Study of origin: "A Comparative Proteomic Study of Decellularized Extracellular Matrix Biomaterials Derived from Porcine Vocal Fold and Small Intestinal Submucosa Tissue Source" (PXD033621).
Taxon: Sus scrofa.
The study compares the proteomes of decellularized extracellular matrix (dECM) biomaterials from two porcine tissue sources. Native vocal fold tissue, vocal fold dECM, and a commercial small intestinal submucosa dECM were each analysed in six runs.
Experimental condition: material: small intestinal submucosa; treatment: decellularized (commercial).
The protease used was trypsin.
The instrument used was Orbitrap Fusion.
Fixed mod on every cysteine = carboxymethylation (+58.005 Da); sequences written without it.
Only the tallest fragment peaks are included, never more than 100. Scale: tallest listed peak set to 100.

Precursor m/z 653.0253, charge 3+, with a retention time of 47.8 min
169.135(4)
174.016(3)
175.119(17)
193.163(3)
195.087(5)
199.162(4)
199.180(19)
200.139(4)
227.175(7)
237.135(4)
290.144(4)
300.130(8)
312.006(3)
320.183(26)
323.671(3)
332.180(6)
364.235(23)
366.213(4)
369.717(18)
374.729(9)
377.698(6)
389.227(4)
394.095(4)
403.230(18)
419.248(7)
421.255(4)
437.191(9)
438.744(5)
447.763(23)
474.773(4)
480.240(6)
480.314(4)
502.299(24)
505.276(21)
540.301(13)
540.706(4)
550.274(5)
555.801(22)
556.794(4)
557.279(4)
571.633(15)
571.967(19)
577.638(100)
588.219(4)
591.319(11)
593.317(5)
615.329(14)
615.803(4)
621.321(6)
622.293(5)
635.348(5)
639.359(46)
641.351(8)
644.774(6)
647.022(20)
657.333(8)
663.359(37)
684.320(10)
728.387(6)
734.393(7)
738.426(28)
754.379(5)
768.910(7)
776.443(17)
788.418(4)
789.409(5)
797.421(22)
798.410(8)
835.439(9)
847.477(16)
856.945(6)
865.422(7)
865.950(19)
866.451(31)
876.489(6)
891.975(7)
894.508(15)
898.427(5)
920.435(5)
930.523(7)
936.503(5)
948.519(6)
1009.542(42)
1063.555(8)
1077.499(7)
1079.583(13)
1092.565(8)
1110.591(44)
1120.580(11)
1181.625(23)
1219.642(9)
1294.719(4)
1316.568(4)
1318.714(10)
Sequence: IIHGNQIATN(deam)GVVHVIDR
ID confidence: 0.99
Formula: C85H141N27O26
Explained intensity: 75%
Backbone bonds with an ion: 16 of 17
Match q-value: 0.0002
Peak identities: y16^3+ 577.638 | y5 639.359 | y10 1110.591 | y9 1009.542 | b6 663.359 | y16^2+ 13C 866.451 | y6 738.426 | y5^2+ 320.183 | y4 502.299 | y11 1181.625 | y8^2+ 447.763 | b3 364.235 | y10^2+ 555.801 | y15^2+ 797.421 | y9^2+ 505.276 | precursor-18^3+ 647.022 | y16^2+ 865.950 | a2 199.180 | y6^2+ 369.717 | y3 403.230 | y1 175.119 | b7 776.443 | b8 847.477 | y8 894.508 | y17^3+ 615.329 | y11^2+ 591.319 | b11 1120.580 | b13 1318.714 | b12 1219.642 | HGNQ internal 437.191 | b10 1063.555 | GNQ internal 300.130 | b2 227.175 | y7^2+ 419.248 | y14^2+ 768.910 | b17^2+ 891.975 | b9-18 930.523 | y16-18^2+ 856.945 | b14^2+ 728.387 | b6^2+ 332.180 | b9 948.519 | HG internal 195.087 | y2 290.144 | y12 1294.719 | y15-18^2+ 788.418 | b4 421.255 | VH internal 237.135 | b9^2+ 474.773 | b6-17^2+ 323.671